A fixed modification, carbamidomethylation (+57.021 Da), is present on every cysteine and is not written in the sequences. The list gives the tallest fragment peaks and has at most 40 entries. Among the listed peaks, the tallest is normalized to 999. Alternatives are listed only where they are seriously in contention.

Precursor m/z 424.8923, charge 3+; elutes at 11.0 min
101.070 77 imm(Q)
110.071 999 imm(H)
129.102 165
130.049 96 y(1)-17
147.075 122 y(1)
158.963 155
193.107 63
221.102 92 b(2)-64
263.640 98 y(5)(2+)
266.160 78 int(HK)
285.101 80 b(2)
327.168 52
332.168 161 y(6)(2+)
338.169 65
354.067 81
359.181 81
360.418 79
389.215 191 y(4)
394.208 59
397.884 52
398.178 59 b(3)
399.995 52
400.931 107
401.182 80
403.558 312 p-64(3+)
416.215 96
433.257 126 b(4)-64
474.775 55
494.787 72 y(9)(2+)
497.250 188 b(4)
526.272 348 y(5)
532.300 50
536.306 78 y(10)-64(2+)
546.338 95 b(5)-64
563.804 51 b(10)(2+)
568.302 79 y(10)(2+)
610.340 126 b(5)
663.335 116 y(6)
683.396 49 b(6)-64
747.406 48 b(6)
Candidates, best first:
- HM(ox)IVIHHKGGQ | good
- H(ox)MIVIHHKGGQ | speculative
Positional isomers that this scan does not fully resolve.
Modified residues: oxidation on M2 | Molecular formula: C55H89N19O14S | Calculated mass: 1271.6557 Da | Precursor mass error: -0.5 ppm | Intensity explained: 74% | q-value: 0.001 | Protein: Semenogelin-2 (SEMG2, Q02383) | Residues: 124-134 | Species: Homo sapiens | Neutral mass: 1271.655 Da | Stretches of unproven order: K8-G10

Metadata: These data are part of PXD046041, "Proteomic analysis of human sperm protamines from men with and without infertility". organism=Homo sapiens. Conditions of this sample: material: sperm; extract: acid-extracted protamines, gel bands of protamine 1 and 2. Protease for the digest: chymotrypsin. Analysis was carried out on Orbitrap Fusion Lumos.